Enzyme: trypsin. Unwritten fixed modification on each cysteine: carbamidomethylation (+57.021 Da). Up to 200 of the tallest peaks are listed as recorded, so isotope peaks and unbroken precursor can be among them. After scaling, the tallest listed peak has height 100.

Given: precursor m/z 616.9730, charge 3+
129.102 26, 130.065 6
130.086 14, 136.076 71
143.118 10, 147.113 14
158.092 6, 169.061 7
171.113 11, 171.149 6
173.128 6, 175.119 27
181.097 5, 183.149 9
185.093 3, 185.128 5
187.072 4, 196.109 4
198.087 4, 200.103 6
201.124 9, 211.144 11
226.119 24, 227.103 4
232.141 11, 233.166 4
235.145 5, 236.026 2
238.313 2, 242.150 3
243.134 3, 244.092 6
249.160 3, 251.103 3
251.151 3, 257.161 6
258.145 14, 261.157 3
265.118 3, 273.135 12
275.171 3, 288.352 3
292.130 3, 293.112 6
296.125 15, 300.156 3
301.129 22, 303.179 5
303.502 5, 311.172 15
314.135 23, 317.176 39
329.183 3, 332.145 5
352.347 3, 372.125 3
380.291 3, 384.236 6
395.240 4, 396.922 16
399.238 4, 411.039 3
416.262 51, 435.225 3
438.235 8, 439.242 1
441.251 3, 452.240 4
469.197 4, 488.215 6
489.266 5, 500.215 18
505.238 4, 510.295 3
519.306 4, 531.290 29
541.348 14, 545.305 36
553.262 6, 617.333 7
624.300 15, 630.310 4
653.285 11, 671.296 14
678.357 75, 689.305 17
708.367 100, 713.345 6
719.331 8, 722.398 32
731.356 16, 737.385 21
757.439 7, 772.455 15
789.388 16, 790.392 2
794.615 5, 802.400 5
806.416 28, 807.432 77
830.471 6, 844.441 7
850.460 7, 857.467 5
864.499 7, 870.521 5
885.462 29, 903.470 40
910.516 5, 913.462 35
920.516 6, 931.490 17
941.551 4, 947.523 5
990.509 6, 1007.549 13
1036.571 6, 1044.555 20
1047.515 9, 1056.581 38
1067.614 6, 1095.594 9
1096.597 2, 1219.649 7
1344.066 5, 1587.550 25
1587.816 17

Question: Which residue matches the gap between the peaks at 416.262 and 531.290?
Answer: Observed difference: 115.028. Matching residue: aspartate (D). Residue mass: 115.027.

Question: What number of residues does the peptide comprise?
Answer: Length: 16 residues.

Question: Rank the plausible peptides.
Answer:
- HYWTTIGSPQFDALGR - near certain, 99%

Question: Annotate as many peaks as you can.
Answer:
136.08	imm. Y
158.09	y1-NH3
175.12	y1
232.14	y2
242.15	int. ALG
258.15	int. IGS
273.14	a2
300.16	int. DAL
301.13	b2
399.24	y4-NH3
416.26	y4
452.24	y8^2+
469.20	b3-H2O
488.22	int. PQFD
531.29	y5
671.30	b5-H2O
678.36	y6
689.31	b5
789.39	y7-NH3
790.39	y7-NH3 M+1
806.42	y7
885.46	y8-H2O
903.47	y8
990.51	y9
1047.52	y10
Probable co-eluting peptide: KLESGDTLSLVYELQR, 3+, precursor 617.67. Ions: y2 303.18, y4 545.31, b6 630.31, y5 708.37, b7 731.36, y6 807.43, b8 844.44, y7 920.52, y8 1007.55, b10 1044.56